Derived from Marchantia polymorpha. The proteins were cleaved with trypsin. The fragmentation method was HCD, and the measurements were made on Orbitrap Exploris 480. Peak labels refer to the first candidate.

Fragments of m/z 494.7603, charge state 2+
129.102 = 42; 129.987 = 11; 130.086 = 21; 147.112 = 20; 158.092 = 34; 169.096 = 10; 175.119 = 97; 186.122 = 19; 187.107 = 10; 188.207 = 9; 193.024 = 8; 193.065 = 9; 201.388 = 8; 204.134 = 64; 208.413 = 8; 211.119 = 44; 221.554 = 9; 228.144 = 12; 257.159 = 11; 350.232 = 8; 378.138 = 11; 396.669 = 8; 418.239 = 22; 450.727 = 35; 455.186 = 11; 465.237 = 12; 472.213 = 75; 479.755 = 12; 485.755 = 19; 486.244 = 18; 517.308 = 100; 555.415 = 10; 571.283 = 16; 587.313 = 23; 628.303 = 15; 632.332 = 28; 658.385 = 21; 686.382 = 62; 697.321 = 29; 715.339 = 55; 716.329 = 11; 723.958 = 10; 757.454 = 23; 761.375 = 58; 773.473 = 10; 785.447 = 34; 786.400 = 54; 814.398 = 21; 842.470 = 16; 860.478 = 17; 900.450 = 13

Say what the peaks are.
175.119 y_1 +R, 418.239 y_4 +GSV, 517.308 y_5 +V, 632.332 y_6 +D, 761.375 y_7 +E, 228.144 b_2 +AR, 472.213 b_4 +ED, 571.283 b_5 +V, 628.303 b_6 +G, 715.339 b_7 +S, 814.398 b_8 +V, 158.092 y_1-NH3, 257.159 y_2-NH3, 900.450 y_8-NH3, 450.727 y_8-NH3^2+, 211.119 b_2-NH3, 455.186 b_4-NH3, 697.321 b_7-H2O, 485.755 prec-H2O^2+, 486.244 prec-NH3^2+, 169.096 internal-SV-H2O, 187.107 internal-SV

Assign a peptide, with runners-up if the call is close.
AREDVGSVR
Estimated confidence: confident
Competing matches: none found

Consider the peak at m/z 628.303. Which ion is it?
m/z 628.303 is due to b_6, that is, the first 6 residues (AREDVG), charge 1+.

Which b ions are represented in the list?
b2, b4, b5, b6, b7 and b8.

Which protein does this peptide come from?
Protein kinase domain-containing protein (AXG93_4193s1150, A0A176W5I3), residues 747 to 755; number of other genes with the same peptide: 1.